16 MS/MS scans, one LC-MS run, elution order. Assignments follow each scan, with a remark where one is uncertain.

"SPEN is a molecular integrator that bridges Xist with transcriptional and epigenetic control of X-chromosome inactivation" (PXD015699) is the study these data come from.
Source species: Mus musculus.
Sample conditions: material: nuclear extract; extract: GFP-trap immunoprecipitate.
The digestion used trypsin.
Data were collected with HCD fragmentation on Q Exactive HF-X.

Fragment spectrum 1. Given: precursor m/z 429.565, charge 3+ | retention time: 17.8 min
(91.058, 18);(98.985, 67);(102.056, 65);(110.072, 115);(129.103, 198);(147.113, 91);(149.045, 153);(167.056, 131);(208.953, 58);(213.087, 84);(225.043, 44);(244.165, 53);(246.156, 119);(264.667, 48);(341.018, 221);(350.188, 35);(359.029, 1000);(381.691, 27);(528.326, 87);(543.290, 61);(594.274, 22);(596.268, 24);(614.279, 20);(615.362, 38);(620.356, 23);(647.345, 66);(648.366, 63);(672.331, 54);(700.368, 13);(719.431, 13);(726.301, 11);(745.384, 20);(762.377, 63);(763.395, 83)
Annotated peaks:
147.113: y1
528.326: y4
264.667: y4^2
615.362: y5
543.290: b5
672.331: b6
129.103: y1-18
102.056: E immonium
Best candidate: SRADLESPQRK - 90%
Share of listed intensity explained: 20%; Taxon: Mus musculus; Neutral mass: 1285.673 Da

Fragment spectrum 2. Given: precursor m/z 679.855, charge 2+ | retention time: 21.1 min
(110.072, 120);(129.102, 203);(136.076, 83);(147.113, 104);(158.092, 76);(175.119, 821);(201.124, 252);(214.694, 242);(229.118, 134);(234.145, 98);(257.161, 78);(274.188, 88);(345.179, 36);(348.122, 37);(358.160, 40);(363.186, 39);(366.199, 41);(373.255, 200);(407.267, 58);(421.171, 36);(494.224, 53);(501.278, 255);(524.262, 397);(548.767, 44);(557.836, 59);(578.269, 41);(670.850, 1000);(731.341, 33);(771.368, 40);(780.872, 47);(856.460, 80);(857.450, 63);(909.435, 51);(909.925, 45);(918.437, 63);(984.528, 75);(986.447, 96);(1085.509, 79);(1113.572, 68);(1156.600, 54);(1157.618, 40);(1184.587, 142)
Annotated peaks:
175.119: y1
274.188: y2
373.255: y3
501.278: y8^2
229.118: b2
358.160: b3
986.447: b8
1085.509: b9
1184.587: b10
158.092: y1-17
257.161: y2-17
856.460: y7-17
984.528: y8-17
1113.572: y9-17
201.124: a2
1156.600: a10
670.850: precursor-18^2
Best candidate: EVEQSRQEVVR - 99%
Share of listed intensity explained: 63%; Taxon: Mus musculus; Neutral mass: 1357.695 Da

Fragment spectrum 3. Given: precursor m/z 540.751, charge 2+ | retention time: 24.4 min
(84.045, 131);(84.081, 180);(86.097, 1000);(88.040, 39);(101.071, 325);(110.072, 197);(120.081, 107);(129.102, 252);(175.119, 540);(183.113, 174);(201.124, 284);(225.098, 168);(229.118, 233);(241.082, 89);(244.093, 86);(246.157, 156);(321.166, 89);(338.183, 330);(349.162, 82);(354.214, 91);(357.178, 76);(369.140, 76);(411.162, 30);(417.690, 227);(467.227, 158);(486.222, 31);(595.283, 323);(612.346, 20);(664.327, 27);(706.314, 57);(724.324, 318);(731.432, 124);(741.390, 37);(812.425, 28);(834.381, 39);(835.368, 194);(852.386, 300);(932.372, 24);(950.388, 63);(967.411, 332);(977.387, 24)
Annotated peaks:
175.119: y1
338.183: y2
467.227: y3
595.283: y4
724.324: y5
852.386: y6
967.411: y7
229.118: b2
357.178: b3
486.222: b4
706.314: y5-18
834.381: y6-18
835.368: y6-17
417.690: y6-18^2
950.388: y7-17
201.124: a2
244.093: int. DQ
84.045: E-18 immonium
86.097: L/I immonium
88.040: D immonium
101.071: Q immonium
Best candidate: LDQEQEYR - 99%
Share of listed intensity explained: 72%; Taxon: Mus musculus; Neutral mass: 1079.487 Da
Likely interfering peptide: RIPGSTEAFSHQHR (3+), giving b6 612.346, y5 664.327, b7 741.390, b8 812.425

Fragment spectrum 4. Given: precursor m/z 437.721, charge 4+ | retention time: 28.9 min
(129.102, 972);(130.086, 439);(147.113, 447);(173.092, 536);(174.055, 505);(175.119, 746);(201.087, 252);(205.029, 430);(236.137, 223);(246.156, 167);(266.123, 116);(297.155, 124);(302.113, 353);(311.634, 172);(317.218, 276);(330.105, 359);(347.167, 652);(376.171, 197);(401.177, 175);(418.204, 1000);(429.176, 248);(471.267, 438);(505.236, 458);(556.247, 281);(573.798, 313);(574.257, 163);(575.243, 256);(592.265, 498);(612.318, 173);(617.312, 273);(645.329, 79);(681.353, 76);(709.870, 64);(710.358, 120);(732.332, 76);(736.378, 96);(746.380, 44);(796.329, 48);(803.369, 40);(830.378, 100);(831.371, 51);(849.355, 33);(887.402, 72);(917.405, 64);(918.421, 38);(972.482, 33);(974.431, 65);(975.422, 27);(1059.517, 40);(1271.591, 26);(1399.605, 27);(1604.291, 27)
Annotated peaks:
147.113: y1
317.218: y3
573.798: y11^2
617.312: y12^2
681.353: y13^2
709.870: y14^2
201.087: b2
129.102: y1-18
130.086: y1-17
173.092: a2
Best candidate: AEEGKSPFRDAAGDGIK - 99%
Share of listed intensity explained: 29%; Neutral mass: 1746.855 Da

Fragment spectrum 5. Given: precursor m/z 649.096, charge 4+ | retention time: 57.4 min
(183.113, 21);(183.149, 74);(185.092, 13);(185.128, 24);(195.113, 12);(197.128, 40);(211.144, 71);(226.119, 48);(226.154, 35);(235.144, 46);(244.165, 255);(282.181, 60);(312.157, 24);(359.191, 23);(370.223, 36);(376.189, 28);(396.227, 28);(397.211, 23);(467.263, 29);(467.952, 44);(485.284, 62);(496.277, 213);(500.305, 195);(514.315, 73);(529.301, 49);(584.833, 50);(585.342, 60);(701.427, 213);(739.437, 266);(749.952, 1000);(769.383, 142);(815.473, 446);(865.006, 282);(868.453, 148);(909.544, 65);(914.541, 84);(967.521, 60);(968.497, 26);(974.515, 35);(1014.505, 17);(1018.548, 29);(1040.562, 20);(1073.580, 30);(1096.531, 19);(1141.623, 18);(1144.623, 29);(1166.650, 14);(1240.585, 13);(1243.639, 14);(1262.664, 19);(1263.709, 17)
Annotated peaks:
244.165: y2
359.191: y3
529.301: y5
739.437: y7
370.223: y7^2
909.544: y9
1040.562: y10
1141.623: y11
197.128: b2
226.154: y2-18
868.453: b8-18
Best candidate: VPHSEHAKAPMGPLTMGLPLAVDPK - 90%
Share of listed intensity explained: 21%; Taxon: Mus musculus; Neutral mass: 2592.355 Da

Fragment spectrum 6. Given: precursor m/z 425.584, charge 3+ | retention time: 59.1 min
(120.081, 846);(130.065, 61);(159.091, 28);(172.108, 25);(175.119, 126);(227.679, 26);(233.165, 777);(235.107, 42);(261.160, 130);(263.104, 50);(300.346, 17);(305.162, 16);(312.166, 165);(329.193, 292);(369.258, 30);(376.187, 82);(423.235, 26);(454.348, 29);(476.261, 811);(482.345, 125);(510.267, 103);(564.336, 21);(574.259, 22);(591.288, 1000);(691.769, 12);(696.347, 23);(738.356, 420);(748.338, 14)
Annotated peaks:
175.119: y1
423.235: y3
510.267: y4
696.347: y5
369.258: b3
482.345: b4
305.162: y2-17
120.081: b2-17^2
233.165: b4-17^2
454.348: a4
159.091: W immonium
Best candidate: VRILPWSTFR - 99%
Share of listed intensity explained: 40%; Taxon: Mus musculus; Neutral mass: 1273.730 Da
Likely interfering peptide: LFDFPGR (2+), giving b2 261.160, y3 329.193, b3 376.187, y4 476.261, y5 591.288, y6 738.356

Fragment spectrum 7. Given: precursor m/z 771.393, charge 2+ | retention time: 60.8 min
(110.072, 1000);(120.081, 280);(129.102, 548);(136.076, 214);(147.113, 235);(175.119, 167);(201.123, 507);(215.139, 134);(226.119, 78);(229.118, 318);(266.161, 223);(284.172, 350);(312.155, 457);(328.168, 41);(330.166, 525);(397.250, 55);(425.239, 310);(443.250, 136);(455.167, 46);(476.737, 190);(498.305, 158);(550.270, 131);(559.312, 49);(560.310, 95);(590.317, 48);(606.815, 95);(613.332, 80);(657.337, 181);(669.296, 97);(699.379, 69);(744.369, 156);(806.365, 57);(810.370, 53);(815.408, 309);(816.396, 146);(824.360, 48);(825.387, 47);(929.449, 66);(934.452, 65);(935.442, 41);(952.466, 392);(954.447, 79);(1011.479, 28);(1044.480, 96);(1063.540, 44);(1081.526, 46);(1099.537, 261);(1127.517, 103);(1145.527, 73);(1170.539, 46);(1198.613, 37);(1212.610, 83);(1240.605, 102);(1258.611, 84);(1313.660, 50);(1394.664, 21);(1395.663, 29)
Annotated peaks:
147.113: y1
284.172: y2
498.305: y4
613.332: y5
744.369: y6
815.408: y7
952.466: y8
476.737: y8^2
1099.537: y9
550.270: y9^2
1212.610: y10
606.815: y10^2
1313.660: y11
657.337: y11^2
229.118: b2
330.166: b3
443.250: b4
590.317: b5
929.449: b8
1044.480: b9
1145.527: b10
1258.611: b11
1395.663: b12
129.102: y1-18
266.161: y2-18
934.452: y8-18
935.442: y8-17
1081.526: y9-18
312.155: b3-18
425.239: b4-18
1127.517: b10-18
1240.605: b11-18
201.123: a2
215.139: int. IT
455.167: int. HAMD
110.072: H immonium
120.081: F immonium
Best candidate: DITLFHAMDTLHK - 99%
Share of listed intensity explained: 84%; Taxon: Mus musculus; Neutral mass: 1540.771 Da

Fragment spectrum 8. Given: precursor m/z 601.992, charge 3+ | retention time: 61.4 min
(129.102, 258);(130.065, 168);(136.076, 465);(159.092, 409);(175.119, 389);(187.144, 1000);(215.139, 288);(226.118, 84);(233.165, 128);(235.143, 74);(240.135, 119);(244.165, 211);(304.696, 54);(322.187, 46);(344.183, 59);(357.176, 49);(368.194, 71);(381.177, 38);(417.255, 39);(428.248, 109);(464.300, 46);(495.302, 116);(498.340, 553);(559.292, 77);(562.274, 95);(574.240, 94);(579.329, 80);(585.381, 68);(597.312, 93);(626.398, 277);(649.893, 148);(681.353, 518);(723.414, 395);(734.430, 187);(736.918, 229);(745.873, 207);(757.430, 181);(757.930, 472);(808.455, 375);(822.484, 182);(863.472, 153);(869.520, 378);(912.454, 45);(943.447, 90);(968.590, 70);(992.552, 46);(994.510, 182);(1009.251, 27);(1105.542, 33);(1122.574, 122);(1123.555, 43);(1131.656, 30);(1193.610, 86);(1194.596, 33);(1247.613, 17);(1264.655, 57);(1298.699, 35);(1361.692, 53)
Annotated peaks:
175.119: y1
498.340: y4
626.398: y5
869.520: y8
968.590: y9
1131.656: y10
357.176: int. QEV
136.076: Y immonium
Best candidate: STQQEVYVGSVQPILR - 99%
Share of listed intensity explained: 22%; Taxon: Mus musculus; Neutral mass: 1802.954 Da

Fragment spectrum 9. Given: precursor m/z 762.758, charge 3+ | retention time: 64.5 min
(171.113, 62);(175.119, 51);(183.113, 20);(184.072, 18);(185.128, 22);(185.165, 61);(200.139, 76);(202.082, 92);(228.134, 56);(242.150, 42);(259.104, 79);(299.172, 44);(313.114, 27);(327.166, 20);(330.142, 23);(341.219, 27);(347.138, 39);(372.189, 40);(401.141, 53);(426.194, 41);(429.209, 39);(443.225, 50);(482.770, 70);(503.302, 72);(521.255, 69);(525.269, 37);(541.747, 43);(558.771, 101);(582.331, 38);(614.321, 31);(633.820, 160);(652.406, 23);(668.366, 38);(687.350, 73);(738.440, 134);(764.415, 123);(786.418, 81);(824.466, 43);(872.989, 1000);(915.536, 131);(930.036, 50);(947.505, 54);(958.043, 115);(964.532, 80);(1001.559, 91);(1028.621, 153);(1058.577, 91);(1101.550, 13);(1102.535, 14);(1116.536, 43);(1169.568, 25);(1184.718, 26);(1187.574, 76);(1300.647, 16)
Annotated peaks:
175.119: y1
964.532: y9
482.770: y9^2
738.440: y14^2
824.466: y16^2
872.989: y17^2
958.043: y19^2
1001.559: y20^2
1058.577: y21^2
171.113: b2
372.189: b4
429.209: b5
947.505: y9-17
525.269: b6-17
184.072: int. NS-18
185.128: int. AL
202.082: int. NS
259.104: int. NSG
Best candidate: AVNSGLPGDTALLLPPSPRPSAR - 90%
Share of listed intensity explained: 52%; Taxon: Mus musculus; Neutral mass: 2285.252 Da

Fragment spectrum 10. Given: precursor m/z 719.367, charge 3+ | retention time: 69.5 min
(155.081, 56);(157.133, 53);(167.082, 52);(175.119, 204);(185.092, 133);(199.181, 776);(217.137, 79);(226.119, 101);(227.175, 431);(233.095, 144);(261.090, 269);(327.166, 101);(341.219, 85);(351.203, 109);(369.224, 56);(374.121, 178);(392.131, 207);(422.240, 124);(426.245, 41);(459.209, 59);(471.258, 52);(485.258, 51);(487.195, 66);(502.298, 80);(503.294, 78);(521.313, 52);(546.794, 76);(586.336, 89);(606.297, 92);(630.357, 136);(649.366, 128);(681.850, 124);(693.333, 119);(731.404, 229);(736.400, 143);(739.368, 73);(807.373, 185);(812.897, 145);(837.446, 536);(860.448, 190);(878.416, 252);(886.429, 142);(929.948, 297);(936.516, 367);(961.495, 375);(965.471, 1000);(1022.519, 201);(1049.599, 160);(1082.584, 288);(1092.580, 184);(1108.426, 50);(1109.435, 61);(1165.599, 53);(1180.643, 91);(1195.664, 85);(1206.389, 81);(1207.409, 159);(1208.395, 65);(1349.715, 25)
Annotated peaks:
175.119: y1
503.294: y5
606.297: y6
693.333: y7
807.373: y8
878.416: y9
681.850: y13^2
739.368: y14^2
812.897: y15^2
886.429: y16^2
929.948: y17^2
965.471: y18^2
227.175: b2
1165.599: b10
1349.715: b12
199.181: a2
Best candidate: LLASFFDRNTLANSCGTGIR - 99%
Share of listed intensity explained: 41%; Taxon: Mus musculus; Neutral mass: 2155.079 Da

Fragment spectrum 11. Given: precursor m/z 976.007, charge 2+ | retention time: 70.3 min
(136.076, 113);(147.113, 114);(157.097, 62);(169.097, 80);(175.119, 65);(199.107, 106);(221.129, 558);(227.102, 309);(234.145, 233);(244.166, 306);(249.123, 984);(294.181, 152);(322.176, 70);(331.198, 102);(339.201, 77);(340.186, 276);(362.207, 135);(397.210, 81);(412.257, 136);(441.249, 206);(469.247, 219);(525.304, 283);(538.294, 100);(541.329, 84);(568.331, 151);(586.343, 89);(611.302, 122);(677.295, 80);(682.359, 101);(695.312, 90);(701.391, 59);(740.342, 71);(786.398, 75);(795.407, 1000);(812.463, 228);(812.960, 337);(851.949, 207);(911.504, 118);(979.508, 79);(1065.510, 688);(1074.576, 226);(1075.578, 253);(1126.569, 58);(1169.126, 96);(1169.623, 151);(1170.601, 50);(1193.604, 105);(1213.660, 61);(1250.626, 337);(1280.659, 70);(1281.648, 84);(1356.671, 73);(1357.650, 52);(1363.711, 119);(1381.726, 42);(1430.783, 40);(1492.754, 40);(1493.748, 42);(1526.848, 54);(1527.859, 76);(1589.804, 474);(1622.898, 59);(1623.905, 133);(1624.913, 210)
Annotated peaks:
147.113: y1
234.145: y2
611.302: y5
740.342: y6
1065.510: y9
1193.604: y10
1250.626: y11
1363.711: y12
682.359: y12^2
1492.754: y13
1589.804: y14
795.407: y14^2
851.949: y15^2
249.123: b2
362.207: b3
701.391: b6
441.249: b4-18
786.398: b14-17^2
221.129: a2
199.107: int. PE-28
227.102: int. PE
322.176: int. LPE-18
340.186: int. LPE
397.210: int. PELG
525.304: int. PELGK
1493.748: y13 M+1
Best candidate: TFLPELGKPDIEFTESK - 99%
Share of listed intensity explained: 60%; Taxon: Mus musculus; Neutral mass: 1949.999 Da

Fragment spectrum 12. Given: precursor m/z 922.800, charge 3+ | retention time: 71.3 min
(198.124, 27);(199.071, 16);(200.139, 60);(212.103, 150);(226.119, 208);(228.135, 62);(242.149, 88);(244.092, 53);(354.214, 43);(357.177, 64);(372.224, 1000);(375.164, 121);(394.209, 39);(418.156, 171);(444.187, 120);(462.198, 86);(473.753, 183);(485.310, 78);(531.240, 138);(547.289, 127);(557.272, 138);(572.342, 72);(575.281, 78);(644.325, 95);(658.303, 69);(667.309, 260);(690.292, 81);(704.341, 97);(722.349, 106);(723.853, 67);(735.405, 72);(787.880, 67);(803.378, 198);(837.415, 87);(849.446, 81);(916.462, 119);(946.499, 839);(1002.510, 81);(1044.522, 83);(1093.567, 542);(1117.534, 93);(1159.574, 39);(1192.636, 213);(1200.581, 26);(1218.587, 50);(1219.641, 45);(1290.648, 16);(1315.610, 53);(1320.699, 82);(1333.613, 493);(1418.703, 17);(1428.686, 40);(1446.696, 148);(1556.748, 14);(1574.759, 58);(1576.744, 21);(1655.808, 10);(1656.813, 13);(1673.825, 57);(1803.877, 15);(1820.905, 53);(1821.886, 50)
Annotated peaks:
372.224: y3
485.310: y4
572.342: y5
735.405: y6
849.446: y7
946.499: y8
473.753: y8^2
1093.567: y9
547.289: y9^2
1192.636: y10
1320.699: y11
418.156: b4
531.240: b5
644.325: b6
1002.510: b9
1117.534: b10
1218.587: b11
1333.613: b12
667.309: b12^2
1446.696: b13
723.853: b13^2
1574.759: b14
787.880: b14^2
1673.825: b15
837.415: b15^2
1820.905: b16
354.214: y3-18
1200.581: b11-18
1315.610: b12-18
658.303: b12-18^2
1428.686: b13-18
1556.748: b14-18
1655.808: b15-18
1803.877: b16-17
1418.703: a13
198.124: int. PQ-28
200.139: int. QV-28
212.103: int. PN
226.119: int. PQ
228.135: int. QV
242.149: int. IQ
244.092: int. NE
357.177: int. NEI
375.164: int. PNY
462.198: int. PNYS
575.281: int. PNYSI
1656.813: b15-18 M+1
Best candidate: SSNEILKETDTDIQVFPNYSIPQK - 99%
Share of listed intensity explained: 85%; Taxon: Mus musculus; Neutral mass: 2765.378 Da

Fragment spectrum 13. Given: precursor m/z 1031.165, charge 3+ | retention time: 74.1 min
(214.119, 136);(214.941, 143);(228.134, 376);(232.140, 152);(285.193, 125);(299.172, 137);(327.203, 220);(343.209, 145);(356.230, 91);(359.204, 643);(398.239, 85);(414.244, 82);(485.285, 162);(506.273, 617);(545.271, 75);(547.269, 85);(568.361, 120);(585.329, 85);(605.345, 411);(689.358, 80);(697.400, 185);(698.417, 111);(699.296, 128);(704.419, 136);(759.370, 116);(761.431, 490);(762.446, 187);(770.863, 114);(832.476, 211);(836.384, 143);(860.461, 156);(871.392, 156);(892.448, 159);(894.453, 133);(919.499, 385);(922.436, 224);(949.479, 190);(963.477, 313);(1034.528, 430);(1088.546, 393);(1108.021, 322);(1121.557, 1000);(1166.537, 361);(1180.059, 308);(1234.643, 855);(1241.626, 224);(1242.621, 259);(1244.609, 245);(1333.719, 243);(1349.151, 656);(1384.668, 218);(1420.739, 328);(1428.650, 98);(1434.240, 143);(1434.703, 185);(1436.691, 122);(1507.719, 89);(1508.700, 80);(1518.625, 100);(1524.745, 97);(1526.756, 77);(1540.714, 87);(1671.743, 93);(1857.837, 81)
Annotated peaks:
359.204: y3
506.273: y4
605.345: y5
704.419: y6
761.431: y7
832.476: y8
919.499: y9
1034.528: y10
1121.557: y11
1234.643: y12
1333.719: y13
1420.739: y14
214.119: b3
1540.714: b17
770.863: b17^2
1671.743: b18
836.384: b18^2
871.392: b19-17^2
228.134: int. GVA
299.172: int. GVAA
327.203: int. VGVA
Best candidate: GVGVAAQMSHLSGSSGNMSVLSDSAGVVFPSR - 90%
Share of listed intensity explained: 49%; Taxon: Mus musculus; Neutral mass: 3090.473 Da

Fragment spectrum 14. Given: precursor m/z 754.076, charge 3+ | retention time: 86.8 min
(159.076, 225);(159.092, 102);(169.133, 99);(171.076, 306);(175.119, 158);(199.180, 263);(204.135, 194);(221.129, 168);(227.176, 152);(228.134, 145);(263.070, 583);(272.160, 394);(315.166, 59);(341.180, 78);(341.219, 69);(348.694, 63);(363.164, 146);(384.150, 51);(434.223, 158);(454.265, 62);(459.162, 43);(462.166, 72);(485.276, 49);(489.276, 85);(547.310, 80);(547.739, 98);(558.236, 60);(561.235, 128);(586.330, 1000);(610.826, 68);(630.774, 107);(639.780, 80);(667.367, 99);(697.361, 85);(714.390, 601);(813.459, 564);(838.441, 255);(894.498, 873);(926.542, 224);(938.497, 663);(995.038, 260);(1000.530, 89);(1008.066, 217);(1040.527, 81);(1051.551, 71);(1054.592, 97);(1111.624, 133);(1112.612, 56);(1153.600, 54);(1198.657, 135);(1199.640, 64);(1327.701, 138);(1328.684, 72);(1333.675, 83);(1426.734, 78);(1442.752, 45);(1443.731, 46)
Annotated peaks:
204.135: y2
434.223: y4
547.310: y5
1333.675: y13
838.441: y15^2
938.497: y17^2
995.038: y18^2
159.076: b2
272.160: b3
1111.624: b10
1198.657: b11
315.166: y3-18
454.265: b5-18
159.092: W immonium
Best candidate: SALLSIWRPSSDLSSLLTEGK - 99%
Share of listed intensity explained: 27%; Taxon: Mus musculus; Neutral mass: 2259.206 Da

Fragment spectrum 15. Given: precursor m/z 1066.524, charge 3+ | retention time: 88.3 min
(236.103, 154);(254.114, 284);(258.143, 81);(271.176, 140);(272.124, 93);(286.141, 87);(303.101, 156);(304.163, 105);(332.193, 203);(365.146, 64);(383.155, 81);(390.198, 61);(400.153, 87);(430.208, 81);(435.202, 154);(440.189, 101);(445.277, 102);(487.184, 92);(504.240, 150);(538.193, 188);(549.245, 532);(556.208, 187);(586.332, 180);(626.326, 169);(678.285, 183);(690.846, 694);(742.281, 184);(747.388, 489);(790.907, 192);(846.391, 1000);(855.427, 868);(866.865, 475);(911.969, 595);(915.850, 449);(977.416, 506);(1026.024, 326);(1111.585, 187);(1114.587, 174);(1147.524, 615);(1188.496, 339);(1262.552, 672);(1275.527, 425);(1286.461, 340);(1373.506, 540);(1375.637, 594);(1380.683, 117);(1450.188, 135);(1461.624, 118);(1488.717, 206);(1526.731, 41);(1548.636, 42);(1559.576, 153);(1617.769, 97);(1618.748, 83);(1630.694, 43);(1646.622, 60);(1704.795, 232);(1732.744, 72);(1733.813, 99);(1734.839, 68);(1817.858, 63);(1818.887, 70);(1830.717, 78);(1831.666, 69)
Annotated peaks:
390.198: y3
504.240: y4
977.416: y8
1147.524: y10
1262.552: y11
1375.637: y12
1488.717: y13
1617.769: y14
1704.795: y15
1450.188: y26^2
1114.587: b12
626.326: b13^2
1380.683: b14
690.846: b14^2
747.388: b15^2
790.907: b16^2
855.427: b17^2
911.969: b18^2
1026.024: b20^2
258.143: y2-18
1526.731: y28-17^2
286.141: int. IDG
Best candidate: GAGLSATIARSEHEISEIIDGLSEQENNEK - 90%
Share of listed intensity explained: 47%; Taxon: Mus musculus; Neutral mass: 3196.550 Da

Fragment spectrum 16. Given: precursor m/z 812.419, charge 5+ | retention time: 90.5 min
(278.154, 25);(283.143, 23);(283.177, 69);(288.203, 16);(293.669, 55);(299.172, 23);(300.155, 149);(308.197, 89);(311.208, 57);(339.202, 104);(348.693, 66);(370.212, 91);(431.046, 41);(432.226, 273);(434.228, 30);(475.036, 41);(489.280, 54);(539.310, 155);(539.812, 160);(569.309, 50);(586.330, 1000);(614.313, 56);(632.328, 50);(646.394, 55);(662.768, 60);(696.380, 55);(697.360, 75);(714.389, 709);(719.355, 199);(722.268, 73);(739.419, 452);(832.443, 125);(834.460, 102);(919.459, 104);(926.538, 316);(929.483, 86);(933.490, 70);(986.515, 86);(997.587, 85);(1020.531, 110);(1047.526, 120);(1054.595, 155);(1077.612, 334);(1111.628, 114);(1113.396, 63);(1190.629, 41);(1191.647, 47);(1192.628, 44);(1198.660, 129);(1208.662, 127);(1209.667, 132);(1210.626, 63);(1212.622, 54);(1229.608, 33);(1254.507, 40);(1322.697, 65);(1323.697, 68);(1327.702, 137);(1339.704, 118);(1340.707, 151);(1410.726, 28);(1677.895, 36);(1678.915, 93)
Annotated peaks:
632.328: y5
719.355: y6
832.443: y7
1047.526: y9
929.483: b9
569.309: b11^2
614.313: y5-18
1322.697: y24-17^2
Best candidate: SLQSLEASLHAMESTRESLKAELGTDLLSQLSLEDQK - 60%
Neutral mass: 4057.059 Da